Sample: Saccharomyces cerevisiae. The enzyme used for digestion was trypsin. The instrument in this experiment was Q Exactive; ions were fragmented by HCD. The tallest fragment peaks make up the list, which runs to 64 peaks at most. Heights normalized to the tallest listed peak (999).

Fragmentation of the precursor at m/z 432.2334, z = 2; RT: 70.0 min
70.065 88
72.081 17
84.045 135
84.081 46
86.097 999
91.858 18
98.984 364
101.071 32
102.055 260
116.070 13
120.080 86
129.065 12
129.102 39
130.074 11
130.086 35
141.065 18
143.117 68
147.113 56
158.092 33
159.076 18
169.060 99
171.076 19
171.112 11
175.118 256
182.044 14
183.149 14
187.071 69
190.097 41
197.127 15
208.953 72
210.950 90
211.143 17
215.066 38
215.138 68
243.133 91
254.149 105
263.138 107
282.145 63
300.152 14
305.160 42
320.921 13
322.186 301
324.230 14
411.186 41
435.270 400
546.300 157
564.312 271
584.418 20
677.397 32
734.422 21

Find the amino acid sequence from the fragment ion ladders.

The precursor at m/z 432.2334 with charge 2+ has a neutral mass of 862.452 Da.

y series, C-terminal end first, starting from the mass of water plus a proton (19.018):
y1 175.118: +156.100 = R
y2 322.186: +147.068 = F
y3 435.270: +113.084 = L/I
y4 564.312: +129.042 = E
y5 677.397: +113.085 = L/I
y6 734.422: +57.025 = G
Gap between the last y ion and the whole peptide (MH+): 129.04 = E

Stepping through the b ions from the N-terminus, beginning from a proton (1.007):
b? 187.071: +186.064 = a gap that may be W, or A + D, or E + G (this step gives no order)
b? 300.152: +113.081 = L/I

Answer: the peptide is EGLELFR, with calculated mass 862.455 Da. These steps cannot tell L from I.

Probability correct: 99%
Fragment matches:
| m/z | ion |
|---|---|
| 84.045 | imm(E-H2O) |
| 86.097 | imm(L/I) |
| 102.055 | a1 |
| 120.080 | imm(F) |
| 143.117 | int. GL-CO |
| 158.092 | y1-NH3 |
| 159.076 | a2 |
| 169.060 | b2-H2O |
| 171.112 | int. GL |
| 175.118 | y1 |
| 187.071 | b2 |
| 215.138 | int. LE-CO |
| 243.133 | int. LE |
| 282.145 | b3-H2O |
| 300.152 | b3 |
| 305.160 | y2-NH3 |
| 322.186 | y2 |
| 411.186 | b4-H2O |
| 435.270 | y3 |
| 546.300 | y4-H2O |
| 564.312 | y4 |
| 677.397 | y5 |
| 734.422 | y6 |